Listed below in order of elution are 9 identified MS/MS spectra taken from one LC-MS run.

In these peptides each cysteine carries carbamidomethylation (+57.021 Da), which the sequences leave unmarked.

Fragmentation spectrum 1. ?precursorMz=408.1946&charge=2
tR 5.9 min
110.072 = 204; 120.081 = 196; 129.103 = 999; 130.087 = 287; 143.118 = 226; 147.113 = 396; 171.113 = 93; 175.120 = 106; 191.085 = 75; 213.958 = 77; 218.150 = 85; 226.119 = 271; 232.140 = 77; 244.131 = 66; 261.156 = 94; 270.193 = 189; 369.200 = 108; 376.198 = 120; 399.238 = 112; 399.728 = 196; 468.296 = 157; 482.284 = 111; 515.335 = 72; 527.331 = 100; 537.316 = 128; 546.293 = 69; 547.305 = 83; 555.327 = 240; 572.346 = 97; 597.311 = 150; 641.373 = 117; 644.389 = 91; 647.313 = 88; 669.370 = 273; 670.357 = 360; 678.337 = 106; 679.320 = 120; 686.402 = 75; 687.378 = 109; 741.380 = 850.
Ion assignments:
- imm(H), 110.072
- y1+, 175.120
- a2+, 191.085
- y2+, 232.140
- y3+, 369.200
- parent-CH4SO++, 376.198
- y4+, 482.284
- y5+, 597.311
Sequences that fit:
1. M[+15.9949]ADIHGR (very likely)
Calculated mass: 814.3756 Da | Share of listed intensity explained: 13% | Precursor neutral mass: 814.375 Da

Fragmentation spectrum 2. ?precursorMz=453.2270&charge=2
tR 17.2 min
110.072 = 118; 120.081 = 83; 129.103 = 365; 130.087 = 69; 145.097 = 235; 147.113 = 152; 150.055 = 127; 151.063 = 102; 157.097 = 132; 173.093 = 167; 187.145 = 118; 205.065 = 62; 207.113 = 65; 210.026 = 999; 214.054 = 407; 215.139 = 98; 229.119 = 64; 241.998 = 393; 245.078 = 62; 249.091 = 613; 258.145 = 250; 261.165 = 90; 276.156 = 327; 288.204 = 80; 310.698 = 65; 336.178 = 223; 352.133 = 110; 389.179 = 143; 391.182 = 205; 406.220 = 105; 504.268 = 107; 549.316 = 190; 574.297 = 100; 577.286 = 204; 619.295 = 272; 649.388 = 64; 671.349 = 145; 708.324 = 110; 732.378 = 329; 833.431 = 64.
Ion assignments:
- imm(F), 120.081
- a2+, 207.113
- y2+, 288.204
- y6++, 336.178
- b4+, 389.179
- y5+, 574.297
- y6+, 671.349
Sequences that fit:
1. FSPGDNIR (very likely)
Calculated mass: 904.4403 Da | Share of listed intensity explained: 11% | Precursor neutral mass: 904.439 Da
Probable second peptide in the scan: ATLDIDEK/2 at m/z 452.73, with y1+ 147.113, b2+ 173.093, y2+ 276.156, y3+ 391.182, y4+ 504.268, y5+ 619.295, y6+ 732.378, y7+ 833.431

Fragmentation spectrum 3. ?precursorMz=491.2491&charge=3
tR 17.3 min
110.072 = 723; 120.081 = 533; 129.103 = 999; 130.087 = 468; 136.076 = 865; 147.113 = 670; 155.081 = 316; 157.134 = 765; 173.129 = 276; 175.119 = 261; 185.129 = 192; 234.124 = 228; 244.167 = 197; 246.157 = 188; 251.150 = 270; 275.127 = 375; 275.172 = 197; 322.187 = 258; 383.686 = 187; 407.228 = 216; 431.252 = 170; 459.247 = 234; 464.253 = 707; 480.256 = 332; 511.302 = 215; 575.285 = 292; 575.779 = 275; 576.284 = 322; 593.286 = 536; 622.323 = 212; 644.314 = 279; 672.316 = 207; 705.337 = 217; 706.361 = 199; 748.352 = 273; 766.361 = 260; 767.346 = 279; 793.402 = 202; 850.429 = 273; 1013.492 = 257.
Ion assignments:
- imm(H), 110.072
- y1-H2O+, 129.103
- y1-NH3+, 130.087
- imm(Y), 136.076
- y1+, 147.113
- int GP, 155.081
- a2+, 157.134
- b2+, 185.129
- int LH, 251.150
- int HH, 275.127
- b3+, 322.187
- b7++, 383.686
- y3+, 407.228
- a4+, 431.252
- b4+, 459.247
- y4+, 464.253
- y5-H2O+, 575.285
- y10++, 575.779
- y10++ isotope, 576.284
- y5+, 593.286
- y11++, 644.314
- b7-H2O+, 748.352
- b7+, 766.361
- y7+, 793.402
- y8+, 850.429
- y9+, 1013.492
Sequences that fit:
1. ALHHYGSIEGPYK (near certain)
Calculated mass: 1470.7256 Da | Share of listed intensity explained: 75% | Precursor neutral mass: 1470.725 Da

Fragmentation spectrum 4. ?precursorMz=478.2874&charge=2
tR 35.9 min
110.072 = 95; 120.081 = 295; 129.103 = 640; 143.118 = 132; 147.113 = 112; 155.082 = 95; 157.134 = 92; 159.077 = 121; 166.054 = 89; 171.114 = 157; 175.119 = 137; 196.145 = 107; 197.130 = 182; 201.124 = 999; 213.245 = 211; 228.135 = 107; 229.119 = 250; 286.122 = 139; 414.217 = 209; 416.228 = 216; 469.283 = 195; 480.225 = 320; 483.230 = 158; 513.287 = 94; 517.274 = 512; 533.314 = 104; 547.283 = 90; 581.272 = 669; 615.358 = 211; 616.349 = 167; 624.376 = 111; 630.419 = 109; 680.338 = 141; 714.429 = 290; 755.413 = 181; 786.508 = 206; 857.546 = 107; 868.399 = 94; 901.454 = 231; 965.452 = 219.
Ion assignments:
- y1+, 175.119
- parent-H2O++, 469.283
- y5+, 615.358
- y6+, 714.429
Sequences that fit:
1. QLVNVNLR (very likely)
Calculated mass: 954.5611 Da | Share of listed intensity explained: 10% | Precursor neutral mass: 954.560 Da
Probable second peptide in the scan: VAGVAVIISK/2 at m/z 478.81, with y1+ 147.113, b2+ 171.114, b3+ 228.135, y6+ 630.419, y8+ 786.508, y9+ 857.546

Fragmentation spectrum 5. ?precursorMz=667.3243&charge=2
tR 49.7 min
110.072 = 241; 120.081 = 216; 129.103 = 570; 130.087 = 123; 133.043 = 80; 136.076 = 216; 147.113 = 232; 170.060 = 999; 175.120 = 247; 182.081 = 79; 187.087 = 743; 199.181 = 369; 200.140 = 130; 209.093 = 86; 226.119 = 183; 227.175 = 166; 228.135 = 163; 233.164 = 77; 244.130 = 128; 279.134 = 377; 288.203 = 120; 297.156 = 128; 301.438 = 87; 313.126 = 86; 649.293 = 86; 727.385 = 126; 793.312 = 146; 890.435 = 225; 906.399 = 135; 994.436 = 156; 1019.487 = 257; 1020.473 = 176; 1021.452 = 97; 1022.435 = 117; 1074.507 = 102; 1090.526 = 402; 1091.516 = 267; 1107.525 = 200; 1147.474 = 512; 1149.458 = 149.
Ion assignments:
- imm(F), 120.081
- imm(Y), 136.076
- y1+, 175.120
- b2-H2O+, 226.119
- b2+, 244.130
- y2+, 288.203
- b3-H2O+, 297.156
- y5+, 727.385
- y6+, 890.435
- y7+, 1019.487
- y8+, 1090.526
Sequences that fit:
1. DKAEYFYELR (near certain)
Calculated mass: 1332.6350 Da | Share of listed intensity explained: 25% | Precursor neutral mass: 1332.634 Da

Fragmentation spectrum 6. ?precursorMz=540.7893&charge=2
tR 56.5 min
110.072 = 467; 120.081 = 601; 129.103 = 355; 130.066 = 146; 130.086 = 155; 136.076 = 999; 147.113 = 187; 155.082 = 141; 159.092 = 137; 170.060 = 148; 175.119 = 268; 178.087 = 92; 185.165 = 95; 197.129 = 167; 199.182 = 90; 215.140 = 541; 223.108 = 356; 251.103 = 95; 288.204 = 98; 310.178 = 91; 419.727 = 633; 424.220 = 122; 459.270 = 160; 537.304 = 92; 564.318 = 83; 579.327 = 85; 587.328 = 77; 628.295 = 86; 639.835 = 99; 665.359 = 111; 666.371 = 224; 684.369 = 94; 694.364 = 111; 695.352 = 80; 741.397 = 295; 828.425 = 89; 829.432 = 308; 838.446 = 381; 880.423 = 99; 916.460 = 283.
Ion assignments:
- imm(F), 120.081
- y1-H2O+, 129.103
- y1-NH3+, 130.086
- imm(Y), 136.076
- y1+, 147.113
- int PG, 155.082
- a2+, 215.140
- y2+, 310.178
- y7++, 419.727
- y3+, 424.220
- y4+, 537.304
- y5+, 684.369
- y6+, 741.397
- y7+, 838.446
- b8-H2O+, 916.460
Sequences that fit:
1. ELPGFINYK (near certain)
Calculated mass: 1079.5651 Da | Share of listed intensity explained: 57% | Precursor neutral mass: 1079.564 Da

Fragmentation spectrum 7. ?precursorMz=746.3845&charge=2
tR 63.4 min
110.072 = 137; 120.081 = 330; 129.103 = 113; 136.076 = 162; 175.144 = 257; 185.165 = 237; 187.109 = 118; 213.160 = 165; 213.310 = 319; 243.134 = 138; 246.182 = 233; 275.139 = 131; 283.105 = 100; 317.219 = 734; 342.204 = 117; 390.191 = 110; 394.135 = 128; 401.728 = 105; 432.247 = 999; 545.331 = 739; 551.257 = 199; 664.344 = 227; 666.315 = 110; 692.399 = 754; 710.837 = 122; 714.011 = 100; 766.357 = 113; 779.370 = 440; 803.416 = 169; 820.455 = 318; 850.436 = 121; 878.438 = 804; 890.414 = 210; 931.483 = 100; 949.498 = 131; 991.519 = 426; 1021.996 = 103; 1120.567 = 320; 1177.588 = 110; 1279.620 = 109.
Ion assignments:
- imm(H), 110.072
- imm(F), 120.081
- a2+, 185.165
- b2+, 213.160
- b3+, 342.204
- y5+, 666.315
- y7+, 890.414
- y10+, 1279.620
Sequences that fit:
1. LVEFLSHFQTDR (very likely)
Calculated mass: 1490.7518 Da | Share of listed intensity explained: 14% | Precursor neutral mass: 1490.754 Da

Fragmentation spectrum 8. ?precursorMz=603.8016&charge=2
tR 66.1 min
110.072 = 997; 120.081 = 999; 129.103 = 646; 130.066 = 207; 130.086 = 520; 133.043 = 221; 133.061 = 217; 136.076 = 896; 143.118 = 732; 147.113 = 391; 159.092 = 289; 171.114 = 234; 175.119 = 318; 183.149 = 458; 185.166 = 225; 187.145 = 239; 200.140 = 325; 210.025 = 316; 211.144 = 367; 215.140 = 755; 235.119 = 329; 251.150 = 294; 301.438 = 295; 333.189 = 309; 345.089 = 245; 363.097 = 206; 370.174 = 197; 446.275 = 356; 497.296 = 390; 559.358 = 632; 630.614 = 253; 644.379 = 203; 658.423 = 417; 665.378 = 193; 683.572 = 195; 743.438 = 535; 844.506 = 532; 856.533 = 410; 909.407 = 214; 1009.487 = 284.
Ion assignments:
- imm(C(cam)), 133.043
- imm(W), 159.092
- y1+, 175.119
- y3+, 333.189
- b3-H2O+, 345.089
- b3+, 363.097
- y4+, 446.275
- y5+, 559.358
- y6+, 658.423
- y7+, 844.506
Sequences that fit:
1. DSCWVLLGTR (near certain)
Calculated mass: 1205.5863 Da | Share of listed intensity explained: 22% | Precursor neutral mass: 1205.589 Da

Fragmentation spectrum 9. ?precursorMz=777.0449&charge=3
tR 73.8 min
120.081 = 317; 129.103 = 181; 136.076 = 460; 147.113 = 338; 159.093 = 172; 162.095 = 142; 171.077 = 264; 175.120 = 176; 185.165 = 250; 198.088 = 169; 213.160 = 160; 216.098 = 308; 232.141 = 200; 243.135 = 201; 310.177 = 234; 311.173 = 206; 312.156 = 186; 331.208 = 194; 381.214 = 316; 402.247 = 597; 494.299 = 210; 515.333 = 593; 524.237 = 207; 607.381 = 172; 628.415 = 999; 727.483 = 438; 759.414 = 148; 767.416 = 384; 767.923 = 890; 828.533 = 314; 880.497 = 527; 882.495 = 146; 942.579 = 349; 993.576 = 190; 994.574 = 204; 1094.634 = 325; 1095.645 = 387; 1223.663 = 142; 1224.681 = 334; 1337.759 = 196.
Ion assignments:
- imm(F), 120.081
- imm(Y), 136.076
- b2-H2O+, 171.077
- y1+, 175.120
- int VL-CO, 185.165
- int VL, 213.160
- y2+, 232.141
- y3+, 331.208
- y4+, 402.247
- y5+, 515.333
- y6+, 628.415
- y7+, 727.483
- y8+, 828.533
- y9+, 942.579
Sequences that fit:
1. STESEEVFEGEYNTVLIAVGR (very likely)
Calculated mass: 2328.1121 Da | Share of listed intensity explained: 43% | Precursor neutral mass: 2328.113 Da
Probable second peptide in the scan: QSLETICLLLAYK/2 at m/z 776.43, with y1+ 147.113, b2+ 216.098, y2+ 310.177, y3+ 381.214, y4+ 494.299, y5+ 607.381, y7+ 880.497, y9+ 1094.634

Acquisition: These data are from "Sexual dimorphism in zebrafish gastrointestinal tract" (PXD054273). The origin of the sample is Danio rerio. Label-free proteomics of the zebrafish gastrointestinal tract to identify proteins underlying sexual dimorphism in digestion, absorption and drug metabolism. Experimental condition: material: gastrointestinal tract. Protease for the digest: trypsin. The peptide ions were fragmented by HCD; the mass spectrometer was Q Exactive HF.